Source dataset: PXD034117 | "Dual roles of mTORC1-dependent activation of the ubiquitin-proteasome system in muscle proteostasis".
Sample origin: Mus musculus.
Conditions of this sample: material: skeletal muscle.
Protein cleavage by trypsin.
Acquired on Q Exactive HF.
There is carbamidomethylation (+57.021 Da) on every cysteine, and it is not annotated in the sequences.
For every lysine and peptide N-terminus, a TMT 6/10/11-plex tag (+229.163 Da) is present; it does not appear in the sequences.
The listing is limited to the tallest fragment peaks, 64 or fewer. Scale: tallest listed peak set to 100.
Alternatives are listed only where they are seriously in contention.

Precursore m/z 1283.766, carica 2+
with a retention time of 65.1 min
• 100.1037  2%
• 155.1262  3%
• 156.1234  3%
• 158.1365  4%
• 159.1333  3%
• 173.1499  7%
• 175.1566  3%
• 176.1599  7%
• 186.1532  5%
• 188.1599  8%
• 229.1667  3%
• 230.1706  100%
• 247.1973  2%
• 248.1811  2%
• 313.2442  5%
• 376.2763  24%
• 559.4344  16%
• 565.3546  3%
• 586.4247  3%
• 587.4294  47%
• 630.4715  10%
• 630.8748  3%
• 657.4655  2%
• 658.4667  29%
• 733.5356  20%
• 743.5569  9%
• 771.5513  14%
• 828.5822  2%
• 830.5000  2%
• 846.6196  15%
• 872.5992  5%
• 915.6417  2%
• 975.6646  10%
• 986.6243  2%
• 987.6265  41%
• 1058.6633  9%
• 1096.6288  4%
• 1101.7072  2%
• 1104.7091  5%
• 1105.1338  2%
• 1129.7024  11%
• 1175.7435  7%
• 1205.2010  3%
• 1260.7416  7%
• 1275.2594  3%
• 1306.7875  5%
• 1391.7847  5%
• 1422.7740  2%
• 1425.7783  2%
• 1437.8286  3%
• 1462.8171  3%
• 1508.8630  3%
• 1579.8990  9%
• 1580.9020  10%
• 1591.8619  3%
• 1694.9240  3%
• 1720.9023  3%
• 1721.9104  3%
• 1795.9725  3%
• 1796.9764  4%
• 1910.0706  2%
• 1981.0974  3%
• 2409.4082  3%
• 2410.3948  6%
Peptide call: KAITDAAMMAEELKK (99%)
Modifications: only the fixed ones | Elemental formula: C102[13C]16H204N22[15N]4O31S2 | Calculated mass: 2565.5045 Da | Intensity explained: 82% | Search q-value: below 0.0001 | Neutral mass: 2565.517 Da | Residues the ladder does not order: none
Peak assignments:
• 100.1037  2% [none]
• 155.1262  3% [none]
• 156.1234  3% [none]
• 158.1365  4% [none]
• 159.1333  3% [none]
• 173.1499  7% [none]
• 175.1566  3% [none]
• 176.1599  7% [none]
• 186.1532  5% [none]
• 188.1599  8% [none]
• 229.1667  3% [none]
• 230.1706  100% [tag ion]
• 247.1973  2% [none]
• 248.1811  2% [none]
• 313.2442  5% [none]
• 376.2763  24% [y1]
• 559.4344  16% [a1]
• 565.3546  3% [b7(2+)]
• 586.4247  3% [none]
• 587.4294  47% [b1]
• 630.4715  10% [a2]
• 630.8748  3% [b8(2+)]
• 657.4655  2% [none]
• 658.4667  29% [b2]
• 733.5356  20% [y2]
• 743.5569  9% [a3]
• 771.5513  14% [b3]
• 828.5822  2% [none]
• 830.5000  2% [none]
• 846.6196  15% [y3]
• 872.5992  5% [b4]
• 915.6417  2% [none]
• 975.6646  10% [y4]
• 986.6243  2% [none]
• 987.6265  41% [b5]
• 1058.6633  9% [b6]
• 1096.6288  4% [none]
• 1101.7072  2% [a7]
• 1104.7091  5% [y5]
• 1105.1338  2% [none]
• 1129.7024  11% [b7]
• 1175.7435  7% [y6]
• 1205.2010  3% [none]
• 1260.7416  7% [b8]
• 1275.2594  3% [prec-NH3(2+)]
• 1306.7875  5% [y7]
• 1391.7847  5% [b9]
• 1422.7740  2% [none]
• 1425.7783  2% [none]
• 1437.8286  3% [y8]
• 1462.8171  3% [b10]
• 1508.8630  3% [y9]
• 1579.8990  9% [y10]
• 1580.9020  10% [y10+i]
• 1591.8619  3% [b11]
• 1694.9240  3% [y11]
• 1720.9023  3% [b12]
• 1721.9104  3% [b12+i]
• 1795.9725  3% [y12]
• 1796.9764  4% [y12+i]
• 1910.0706  2% [none]
• 1981.0974  3% [none]
• 2409.4082  3% [none]
• 2410.3948  6% [none]